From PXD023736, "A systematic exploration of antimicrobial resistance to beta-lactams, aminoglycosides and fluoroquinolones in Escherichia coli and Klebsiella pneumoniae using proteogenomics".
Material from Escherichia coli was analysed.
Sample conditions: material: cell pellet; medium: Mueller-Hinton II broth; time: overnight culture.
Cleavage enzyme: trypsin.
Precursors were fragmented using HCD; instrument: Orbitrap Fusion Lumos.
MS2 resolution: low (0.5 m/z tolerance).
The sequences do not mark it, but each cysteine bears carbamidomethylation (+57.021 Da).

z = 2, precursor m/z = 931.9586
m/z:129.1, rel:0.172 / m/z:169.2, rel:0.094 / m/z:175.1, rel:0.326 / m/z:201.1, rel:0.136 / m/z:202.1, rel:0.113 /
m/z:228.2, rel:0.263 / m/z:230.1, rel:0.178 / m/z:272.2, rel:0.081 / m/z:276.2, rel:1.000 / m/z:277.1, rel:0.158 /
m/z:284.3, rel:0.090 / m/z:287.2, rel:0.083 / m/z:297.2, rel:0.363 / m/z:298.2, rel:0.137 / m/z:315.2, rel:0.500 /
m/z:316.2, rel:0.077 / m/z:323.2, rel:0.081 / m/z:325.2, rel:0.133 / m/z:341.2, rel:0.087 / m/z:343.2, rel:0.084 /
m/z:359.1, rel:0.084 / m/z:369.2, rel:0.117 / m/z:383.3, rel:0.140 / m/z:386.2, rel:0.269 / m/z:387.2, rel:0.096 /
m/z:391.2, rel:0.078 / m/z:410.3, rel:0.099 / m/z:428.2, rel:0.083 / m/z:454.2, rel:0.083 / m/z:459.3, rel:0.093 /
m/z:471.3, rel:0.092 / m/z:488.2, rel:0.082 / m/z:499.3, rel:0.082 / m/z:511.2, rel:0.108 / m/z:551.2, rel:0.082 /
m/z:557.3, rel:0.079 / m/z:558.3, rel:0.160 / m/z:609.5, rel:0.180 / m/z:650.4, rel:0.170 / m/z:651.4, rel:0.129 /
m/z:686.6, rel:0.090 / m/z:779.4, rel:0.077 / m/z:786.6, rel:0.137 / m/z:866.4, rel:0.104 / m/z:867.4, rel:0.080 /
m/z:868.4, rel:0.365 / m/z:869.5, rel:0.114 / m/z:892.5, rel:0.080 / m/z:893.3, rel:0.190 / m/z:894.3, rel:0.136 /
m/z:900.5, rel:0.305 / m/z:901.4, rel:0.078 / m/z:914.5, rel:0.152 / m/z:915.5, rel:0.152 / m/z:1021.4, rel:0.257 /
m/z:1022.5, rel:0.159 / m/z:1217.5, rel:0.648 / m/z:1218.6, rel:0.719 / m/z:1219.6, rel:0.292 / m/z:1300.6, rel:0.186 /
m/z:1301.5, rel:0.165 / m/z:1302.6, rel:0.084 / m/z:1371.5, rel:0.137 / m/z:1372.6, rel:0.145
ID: INSLAM(ox)PVKNEVCDTR
Confidence: firm, 99%
PTMs: oxidation on M6 | Chemical formula: C76H131N23O27S2 | Theoretical neutral mass: 1861.9026 Da | Error: +0.0 ppm | Intensity explained: 44% | Bonds covered: 13 of 15 | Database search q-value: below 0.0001 | Source protein: Iron-sulfur cluster assembly protein SufD (sufD, P77689) | Species: Escherichia coli | Neutral mass: 1861.903 Da
Ion assignments:
m/z:129.1, rel:0.172, ann:n/a / m/z:169.2, rel:0.094, ann:n/a / m/z:175.1, rel:0.326, ann:y1 / m/z:201.1, rel:0.136, ann:n/a / m/z:202.1, rel:0.113, ann:n/a /
m/z:228.2, rel:0.263, ann:b2 / m/z:230.1, rel:0.178, ann:n/a / m/z:272.2, rel:0.081, ann:n/a / m/z:276.2, rel:1.000, ann:y2 / m/z:277.1, rel:0.158, ann:n/a /
m/z:284.3, rel:0.090, ann:n/a / m/z:287.2, rel:0.083, ann:a3 / m/z:297.2, rel:0.363, ann:b3-H2O / m/z:298.2, rel:0.137, ann:n/a / m/z:315.2, rel:0.500, ann:b3 /
m/z:316.2, rel:0.077, ann:n/a / m/z:323.2, rel:0.081, ann:n/a / m/z:325.2, rel:0.133, ann:n/a / m/z:341.2, rel:0.087, ann:n/a / m/z:343.2, rel:0.084, ann:n/a /
m/z:359.1, rel:0.084, ann:n/a / m/z:369.2, rel:0.117, ann:n/a / m/z:383.3, rel:0.140, ann:n/a / m/z:386.2, rel:0.269, ann:n/a / m/z:387.2, rel:0.096, ann:n/a /
m/z:391.2, rel:0.078, ann:y3 / m/z:410.3, rel:0.099, ann:b4-H2O / m/z:428.2, rel:0.083, ann:b4 / m/z:454.2, rel:0.083, ann:n/a / m/z:459.3, rel:0.093, ann:n/a /
m/z:471.3, rel:0.092, ann:a5 / m/z:488.2, rel:0.082, ann:n/a / m/z:499.3, rel:0.082, ann:b5 / m/z:511.2, rel:0.108, ann:y8++ / m/z:551.2, rel:0.082, ann:y4 /
m/z:557.3, rel:0.079, ann:n/a / m/z:558.3, rel:0.160, ann:n/a / m/z:609.5, rel:0.180, ann:y10++ / m/z:650.4, rel:0.170, ann:y5 / m/z:651.4, rel:0.129, ann:n/a /
m/z:686.6, rel:0.090, ann:n/a / m/z:779.4, rel:0.077, ann:y6 / m/z:786.6, rel:0.137, ann:n/a / m/z:866.4, rel:0.104, ann:n/a / m/z:867.4, rel:0.080, ann:n/a /
m/z:868.4, rel:0.365, ann:n/a / m/z:869.5, rel:0.114, ann:n/a / m/z:892.5, rel:0.080, ann:n/a / m/z:893.3, rel:0.190, ann:y7 / m/z:894.3, rel:0.136, ann:y7 isotope /
m/z:900.5, rel:0.305, ann:n/a / m/z:901.4, rel:0.078, ann:n/a / m/z:914.5, rel:0.152, ann:n/a / m/z:915.5, rel:0.152, ann:n/a / m/z:1021.4, rel:0.257, ann:y8 /
m/z:1022.5, rel:0.159, ann:y8 isotope / m/z:1217.5, rel:0.648, ann:y10 / m/z:1218.6, rel:0.719, ann:n/a / m/z:1219.6, rel:0.292, ann:n/a / m/z:1300.6, rel:0.186, ann:n/a /
m/z:1301.5, rel:0.165, ann:n/a / m/z:1302.6, rel:0.084, ann:n/a / m/z:1371.5, rel:0.137, ann:n/a / m/z:1372.6, rel:0.145, ann:n/a